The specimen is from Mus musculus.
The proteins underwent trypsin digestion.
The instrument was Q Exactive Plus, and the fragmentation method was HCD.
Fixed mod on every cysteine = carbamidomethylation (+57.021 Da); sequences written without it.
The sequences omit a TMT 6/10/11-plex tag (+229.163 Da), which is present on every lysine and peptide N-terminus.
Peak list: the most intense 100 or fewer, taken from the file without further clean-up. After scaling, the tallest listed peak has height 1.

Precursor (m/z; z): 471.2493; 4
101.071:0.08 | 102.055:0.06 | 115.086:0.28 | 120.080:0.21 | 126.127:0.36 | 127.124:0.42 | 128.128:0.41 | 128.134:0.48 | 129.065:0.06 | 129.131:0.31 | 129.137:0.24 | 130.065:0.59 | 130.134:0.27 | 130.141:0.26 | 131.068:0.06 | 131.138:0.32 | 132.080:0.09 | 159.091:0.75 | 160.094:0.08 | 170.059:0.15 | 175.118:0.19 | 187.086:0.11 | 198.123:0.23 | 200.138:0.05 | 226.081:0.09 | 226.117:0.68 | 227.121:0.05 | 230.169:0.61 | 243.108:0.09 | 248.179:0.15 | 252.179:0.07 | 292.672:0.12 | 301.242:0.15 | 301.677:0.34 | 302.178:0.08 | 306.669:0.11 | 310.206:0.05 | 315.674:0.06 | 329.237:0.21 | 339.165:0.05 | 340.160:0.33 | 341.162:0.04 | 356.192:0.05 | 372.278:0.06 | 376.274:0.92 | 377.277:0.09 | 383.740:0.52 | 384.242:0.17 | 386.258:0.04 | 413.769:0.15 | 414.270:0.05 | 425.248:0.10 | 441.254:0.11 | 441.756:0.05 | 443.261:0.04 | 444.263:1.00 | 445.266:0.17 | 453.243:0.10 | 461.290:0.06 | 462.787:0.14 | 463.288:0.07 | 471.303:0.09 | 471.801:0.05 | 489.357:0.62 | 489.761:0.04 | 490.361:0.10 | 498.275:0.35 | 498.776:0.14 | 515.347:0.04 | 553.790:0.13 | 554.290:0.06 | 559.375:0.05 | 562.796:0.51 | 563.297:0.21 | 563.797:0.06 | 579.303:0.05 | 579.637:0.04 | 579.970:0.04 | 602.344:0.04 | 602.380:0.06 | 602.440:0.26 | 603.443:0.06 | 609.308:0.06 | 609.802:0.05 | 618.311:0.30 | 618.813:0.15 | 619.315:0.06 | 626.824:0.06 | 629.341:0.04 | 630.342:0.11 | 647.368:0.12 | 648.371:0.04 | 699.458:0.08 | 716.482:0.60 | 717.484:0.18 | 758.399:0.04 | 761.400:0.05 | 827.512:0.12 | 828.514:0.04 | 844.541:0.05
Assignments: immonium Q (101.071), immonium E (102.055), immonium F (120.080), reporter ion (126.127), reporter ion (127.124), reporter ion (128.128), reporter ion (128.134), reporter ion (129.131), reporter ion (129.137), reporter ion (130.134), reporter ion (130.141), reporter ion (131.138), immonium W (159.091), immonium W iso1 (160.094), y1 (175.118), cleaved tag (230.169), a1 (301.242), y3++ (310.206), b1 (329.237), y4++ (383.740), y4++ iso1 (384.242), y5++ (441.254), y5++ iso1 (441.756), b2 (444.263), b2 iso1 (445.266), y6-NH3++ (489.761), y6++ (498.275), y6++ iso1 (498.776), y2-NH3 (515.347), y7-H2O++ (553.790), y7-H2O++ iso1 (554.290), y7++ (562.796), y7++ iso1 (563.297), y7++ iso2 (563.797), a3 (602.344), y3-NH3 (602.380), y8-NH3++ (618.311), y8-NH3++ iso1 (618.813), y8-NH3++ iso2 (619.315), y8++ (626.824), b3 (630.342), b4 (758.399)
Ranked matches:
1. VDWQENDFSKR	99%
Modified residues: only the fixed ones
Chemical formula: C78[13C]8H130N20[15N]2O25
Calculated mass: 1880.9787 Da
Explained intensity: 53%
Bonds covered: 9 of 10
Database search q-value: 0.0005
Observed mass: 1880.968 Da
Residues the ladder does not order: S9-K10